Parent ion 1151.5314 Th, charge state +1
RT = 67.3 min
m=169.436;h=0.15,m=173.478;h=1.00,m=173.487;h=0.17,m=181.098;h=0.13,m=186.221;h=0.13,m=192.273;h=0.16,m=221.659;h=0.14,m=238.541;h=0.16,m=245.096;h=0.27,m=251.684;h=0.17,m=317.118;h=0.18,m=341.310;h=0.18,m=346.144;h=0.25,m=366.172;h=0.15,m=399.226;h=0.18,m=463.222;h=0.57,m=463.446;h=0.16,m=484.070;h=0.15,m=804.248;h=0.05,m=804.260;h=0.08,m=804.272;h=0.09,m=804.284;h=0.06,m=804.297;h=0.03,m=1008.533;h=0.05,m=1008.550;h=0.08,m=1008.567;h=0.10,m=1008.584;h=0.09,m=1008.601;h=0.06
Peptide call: FLDSPEPM[Oxidation]TV
ID confidence: 60%
Competing matches: other (prob. 40%)
Observed mass: 1150.524 Da
Fragment matches: {"y3": 366.172, "y4-CH4SO": 399.226, "b4": 463.222}

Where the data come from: The sample was obtained from Homo sapiens. Sample details: run type: fraction series; strain: SK-N-MC expressing HLA-A*02:01; material: cells; health: Ewing sarcoma; treatment: untreated; extract: HLA class I peptides (bb7.2 immunoprecipitation); fraction: 1. Protease treatment was omitted before the peptides were measured. Source instrument: Orbitrap Fusion.